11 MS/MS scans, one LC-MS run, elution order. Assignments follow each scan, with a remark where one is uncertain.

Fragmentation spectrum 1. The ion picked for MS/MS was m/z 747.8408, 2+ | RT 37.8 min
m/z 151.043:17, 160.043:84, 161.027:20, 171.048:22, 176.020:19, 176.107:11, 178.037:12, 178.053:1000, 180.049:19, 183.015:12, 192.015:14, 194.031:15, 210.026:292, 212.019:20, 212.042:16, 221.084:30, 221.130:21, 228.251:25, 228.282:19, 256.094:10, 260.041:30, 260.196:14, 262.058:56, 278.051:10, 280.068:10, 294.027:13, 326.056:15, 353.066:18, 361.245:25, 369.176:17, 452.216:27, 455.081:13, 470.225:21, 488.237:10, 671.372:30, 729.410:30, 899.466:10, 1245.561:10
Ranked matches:
1. FTGEC[+57.0215]NNPDAQIK picked at isotope +1 (75%)
Explained peaks: 260.196 (y2); 671.372 (y6); 899.466 (y8); 1245.561 (y11); 221.130 (a2)

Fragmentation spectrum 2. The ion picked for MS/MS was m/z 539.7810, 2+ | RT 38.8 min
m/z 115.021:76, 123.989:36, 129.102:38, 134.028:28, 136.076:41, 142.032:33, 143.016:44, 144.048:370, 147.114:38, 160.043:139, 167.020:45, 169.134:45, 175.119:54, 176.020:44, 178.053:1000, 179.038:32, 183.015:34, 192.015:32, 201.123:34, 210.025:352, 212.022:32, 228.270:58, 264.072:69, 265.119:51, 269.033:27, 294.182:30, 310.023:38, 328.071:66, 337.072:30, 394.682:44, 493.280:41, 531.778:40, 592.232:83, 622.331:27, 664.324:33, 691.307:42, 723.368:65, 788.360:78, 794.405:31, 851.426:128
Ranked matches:
1. GAVGATEAQFK (90%)
Explained peaks: 147.114 (y1); 294.182 (y2); 493.280 (y4); 622.331 (y5); 723.368 (y6); 794.405 (y7); 851.426 (y8); 129.102 (y1-H2O)

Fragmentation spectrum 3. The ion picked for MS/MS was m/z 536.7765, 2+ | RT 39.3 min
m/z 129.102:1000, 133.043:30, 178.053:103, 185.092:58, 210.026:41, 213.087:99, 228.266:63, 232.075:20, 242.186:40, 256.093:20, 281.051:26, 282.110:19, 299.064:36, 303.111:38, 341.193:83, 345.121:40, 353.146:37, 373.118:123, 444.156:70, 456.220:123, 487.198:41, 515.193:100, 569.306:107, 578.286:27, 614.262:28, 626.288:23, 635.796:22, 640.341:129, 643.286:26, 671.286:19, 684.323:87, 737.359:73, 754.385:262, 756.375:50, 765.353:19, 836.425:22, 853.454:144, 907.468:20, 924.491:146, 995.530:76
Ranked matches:
1. NSIENPEIR picked at isotope +1 (50%)
Explained peaks: 853.454 (y7-NH3)

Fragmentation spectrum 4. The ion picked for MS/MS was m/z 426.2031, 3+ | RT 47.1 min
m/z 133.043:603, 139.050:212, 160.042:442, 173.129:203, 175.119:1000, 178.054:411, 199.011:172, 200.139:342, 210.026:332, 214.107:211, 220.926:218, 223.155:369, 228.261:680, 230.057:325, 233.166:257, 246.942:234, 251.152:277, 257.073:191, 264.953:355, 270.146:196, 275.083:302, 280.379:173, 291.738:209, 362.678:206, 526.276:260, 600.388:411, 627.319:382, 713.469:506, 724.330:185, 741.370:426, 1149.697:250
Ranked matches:
1. C[+57.0215]NLFNTVHDR picked at isotope +1 (99%)
Explained peaks: 175.119 (y1); 214.107 (y3++); 526.276 (y4); 627.319 (y5); 741.370 (y6); 275.083 (b2); 724.330 (y6-NH3); 362.678 (y6-NH3++); 257.073 (b2-H2O); 133.043 (a1)

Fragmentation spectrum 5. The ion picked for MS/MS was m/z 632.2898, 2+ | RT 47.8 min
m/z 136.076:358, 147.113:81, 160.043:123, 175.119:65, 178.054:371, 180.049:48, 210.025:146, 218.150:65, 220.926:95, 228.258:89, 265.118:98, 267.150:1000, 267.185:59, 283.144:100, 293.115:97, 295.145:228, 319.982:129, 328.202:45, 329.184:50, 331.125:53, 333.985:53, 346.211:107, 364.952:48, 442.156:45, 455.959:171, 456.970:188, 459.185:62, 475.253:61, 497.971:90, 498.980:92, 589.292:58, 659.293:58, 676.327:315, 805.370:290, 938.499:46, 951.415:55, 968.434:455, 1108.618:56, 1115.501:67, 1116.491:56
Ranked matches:
1. FFYESNEQAK picked at isotope +1 (99%)
Explained peaks: 147.113 (y1); 218.150 (y2); 346.211 (y3); 475.253 (y4); 589.292 (y5); 676.327 (y6); 805.370 (y7); 968.434 (y8); 1115.501 (y9); 295.145 (b2); 329.184 (y3-NH3); 951.415 (y8-NH3); 267.150 (a2); 265.118 (internal-YE-CO); 293.115 (internal-YE); 331.125 (internal-ESN); 459.185 (internal-SNEQ); 136.076 (imm(Y))

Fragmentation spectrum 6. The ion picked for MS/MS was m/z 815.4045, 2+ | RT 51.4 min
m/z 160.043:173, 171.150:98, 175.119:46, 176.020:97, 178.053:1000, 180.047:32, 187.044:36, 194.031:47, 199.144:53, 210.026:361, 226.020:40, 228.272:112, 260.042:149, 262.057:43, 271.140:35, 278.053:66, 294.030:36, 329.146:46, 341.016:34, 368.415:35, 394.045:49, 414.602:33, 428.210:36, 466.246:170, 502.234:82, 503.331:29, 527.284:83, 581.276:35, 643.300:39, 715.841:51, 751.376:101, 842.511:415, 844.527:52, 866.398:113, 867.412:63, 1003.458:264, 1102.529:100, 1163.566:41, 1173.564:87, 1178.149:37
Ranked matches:
1. VVEQAVHDAVDAGYR picked at isotope +1 (99%)
Explained peaks: 175.119 (y1); 466.246 (y4); 581.276 (y5); 751.376 (y7); 866.398 (y8); 1003.458 (y9); 502.234 (y9++); 1102.529 (y10); 1173.564 (y11); 715.841 (y13++); 199.144 (b2); 527.284 (b5); 1163.566 (b11); 171.150 (a2); 329.146 (internal-EQA)

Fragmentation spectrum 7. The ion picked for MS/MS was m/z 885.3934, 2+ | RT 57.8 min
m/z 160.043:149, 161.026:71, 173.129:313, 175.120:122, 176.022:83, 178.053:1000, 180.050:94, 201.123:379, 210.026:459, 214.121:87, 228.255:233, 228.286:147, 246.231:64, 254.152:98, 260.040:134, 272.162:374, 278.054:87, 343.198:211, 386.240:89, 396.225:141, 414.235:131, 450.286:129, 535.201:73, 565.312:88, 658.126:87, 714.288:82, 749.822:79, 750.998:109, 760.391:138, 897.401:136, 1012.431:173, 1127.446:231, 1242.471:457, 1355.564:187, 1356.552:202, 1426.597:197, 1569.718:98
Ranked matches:
1. SLAAAIDDDC[+57.0215]GDDFKR picked at isotope +1 (99%)
Explained peaks: 175.120 (y1); 450.286 (y3); 565.312 (y4); 897.401 (y7); 1012.431 (y8); 1127.446 (y9); 1242.471 (y10); 1355.564 (y11); 1426.597 (y12); 201.123 (b2); 272.162 (b3); 343.198 (b4); 414.235 (b5); 254.152 (b3-H2O); 396.225 (b5-H2O); 173.129 (a2); 386.240 (a5); 214.121 (internal-AAA)

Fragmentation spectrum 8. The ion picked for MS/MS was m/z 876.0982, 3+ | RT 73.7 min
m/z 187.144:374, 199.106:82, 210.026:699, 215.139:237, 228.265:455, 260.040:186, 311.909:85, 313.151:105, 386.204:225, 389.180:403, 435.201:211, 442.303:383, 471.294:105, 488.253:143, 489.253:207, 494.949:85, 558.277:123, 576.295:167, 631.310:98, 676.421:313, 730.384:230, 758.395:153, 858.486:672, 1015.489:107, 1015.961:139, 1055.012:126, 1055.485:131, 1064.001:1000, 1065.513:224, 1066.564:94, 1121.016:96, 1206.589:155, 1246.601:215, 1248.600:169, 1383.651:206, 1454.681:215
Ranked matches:
1. TLGNIPSQSSSVAHDAMNQAVNVER picked at isotope +1 (90%)
Explained peaks: 1246.601 (y11); 1383.651 (y12); 1454.681 (y13); 1015.489 (y19++); 1064.001 (y20++); 215.139 (b2); 386.204 (b4); 1055.012 (b21++); 1055.485 (b11-NH3); 187.144 (a2); 313.151 (internal-PSQ)

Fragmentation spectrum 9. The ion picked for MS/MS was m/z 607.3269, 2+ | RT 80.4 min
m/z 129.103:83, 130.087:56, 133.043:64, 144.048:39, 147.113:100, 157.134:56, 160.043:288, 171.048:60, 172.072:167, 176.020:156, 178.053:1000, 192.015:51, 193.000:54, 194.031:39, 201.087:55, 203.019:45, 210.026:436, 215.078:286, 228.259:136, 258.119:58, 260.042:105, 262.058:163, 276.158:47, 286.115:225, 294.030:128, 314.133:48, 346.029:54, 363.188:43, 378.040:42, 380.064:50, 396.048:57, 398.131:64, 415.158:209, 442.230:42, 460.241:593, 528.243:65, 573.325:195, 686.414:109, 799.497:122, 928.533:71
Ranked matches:
1. [+43.0058]-GNAELILPSEK (85%)
Explained peaks: 147.113 (y1); 276.158 (y2); 363.188 (y3); 460.241 (y4); 573.325 (y5); 686.414 (y6); 799.497 (y7); 928.533 (y8); 215.078 (b2); 286.115 (b3); 415.158 (b4); 528.243 (b5); 129.103 (y1-H2O); 130.087 (y1-NH3); 442.230 (y4-H2O); 398.131 (b4-NH3); 258.119 (a3); 201.087 (internal-AE); 314.133 (internal-PSE)

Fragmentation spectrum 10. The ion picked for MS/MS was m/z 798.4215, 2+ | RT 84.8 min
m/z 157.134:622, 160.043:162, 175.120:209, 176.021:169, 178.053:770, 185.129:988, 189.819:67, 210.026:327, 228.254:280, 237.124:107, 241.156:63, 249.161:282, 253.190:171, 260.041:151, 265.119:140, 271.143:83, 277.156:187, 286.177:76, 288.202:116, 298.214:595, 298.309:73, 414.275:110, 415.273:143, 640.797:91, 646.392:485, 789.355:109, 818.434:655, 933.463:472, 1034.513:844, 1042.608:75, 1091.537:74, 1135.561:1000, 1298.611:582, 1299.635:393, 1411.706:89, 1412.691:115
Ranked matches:
1. ALLYTTDGN[+0.9840]SASLLR (98%)
Explained peaks: 175.120 (y1); 288.202 (y2); 646.392 (y6); 818.434 (y8); 933.463 (y9); 1034.513 (y10); 1135.561 (y11); 1298.611 (y12); 1411.706 (y13); 185.129 (b2); 298.214 (b3); 640.797 (y12-H2O++); 157.134 (a2); 237.124 (internal-YT-CO); 249.161 (internal-LY-CO); 265.119 (internal-YT); 277.156 (internal-LY)

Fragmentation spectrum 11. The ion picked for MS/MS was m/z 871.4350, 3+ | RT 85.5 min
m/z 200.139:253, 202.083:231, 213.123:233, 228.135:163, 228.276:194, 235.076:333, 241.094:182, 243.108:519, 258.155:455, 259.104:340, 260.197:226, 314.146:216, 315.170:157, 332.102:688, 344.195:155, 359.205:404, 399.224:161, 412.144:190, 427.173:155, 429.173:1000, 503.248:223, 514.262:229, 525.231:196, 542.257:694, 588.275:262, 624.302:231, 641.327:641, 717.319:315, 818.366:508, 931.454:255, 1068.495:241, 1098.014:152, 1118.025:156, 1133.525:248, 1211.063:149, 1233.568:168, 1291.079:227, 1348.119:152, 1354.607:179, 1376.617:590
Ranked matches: unknown

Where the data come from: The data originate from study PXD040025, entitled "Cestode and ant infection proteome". Sample: Temnothorax nylanderi. The study asks how the cestode Anomotaenia brevis changes its ant intermediate host Temnothorax nylanderi, which lives longer and changes behaviour and colour when infected. Haemolymph proteomes of infected ants and uninfected ants were compared to find parasite-secreted proteins and shifts in host proteins. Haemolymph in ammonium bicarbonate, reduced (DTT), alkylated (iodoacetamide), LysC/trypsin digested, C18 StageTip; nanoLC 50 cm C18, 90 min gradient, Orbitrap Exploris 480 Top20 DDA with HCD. Digestion of the proteins employed trypsin. Acquired with HCD fragmentation.